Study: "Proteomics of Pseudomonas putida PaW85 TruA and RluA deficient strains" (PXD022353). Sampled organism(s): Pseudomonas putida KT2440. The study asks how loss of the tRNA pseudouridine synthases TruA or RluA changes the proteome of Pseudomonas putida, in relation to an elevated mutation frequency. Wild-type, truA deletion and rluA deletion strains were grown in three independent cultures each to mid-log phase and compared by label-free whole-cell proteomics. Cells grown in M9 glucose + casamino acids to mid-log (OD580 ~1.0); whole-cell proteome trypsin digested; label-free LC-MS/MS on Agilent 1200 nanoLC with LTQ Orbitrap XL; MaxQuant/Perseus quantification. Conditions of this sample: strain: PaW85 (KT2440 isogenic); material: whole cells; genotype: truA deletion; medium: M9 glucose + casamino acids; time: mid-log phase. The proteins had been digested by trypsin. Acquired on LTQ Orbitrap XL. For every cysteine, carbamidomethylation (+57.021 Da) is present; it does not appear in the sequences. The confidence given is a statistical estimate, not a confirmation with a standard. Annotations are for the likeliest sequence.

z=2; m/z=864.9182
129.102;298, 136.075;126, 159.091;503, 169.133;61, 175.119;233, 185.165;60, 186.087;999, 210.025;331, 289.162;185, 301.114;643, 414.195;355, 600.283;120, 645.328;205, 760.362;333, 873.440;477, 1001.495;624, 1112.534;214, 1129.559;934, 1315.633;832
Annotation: y1 (175.119), y2 (289.162), y5 (645.328), y6 (760.362), y7 (873.440), y8 (1001.495), y9 (1129.559), y10 (1315.633), b2 (186.087), b3 (301.114), b4 (414.195), b5 (600.283), y9-NH3 (1112.534), Imm-W (159.091)
Ranking: {"NADLWQQLDEQVNR": "99%"}
Mods: none
Calculated monoisotopic mass: 1727.8227 Da
Matched intensity: 88%
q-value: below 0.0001
Protein: Ribonuclease HI (rnhA, Q88FF5)
Protein positions: 100-113
Observed mass: 1727.822 Da
Residues the ladder does not order: N1-A2, E10-V12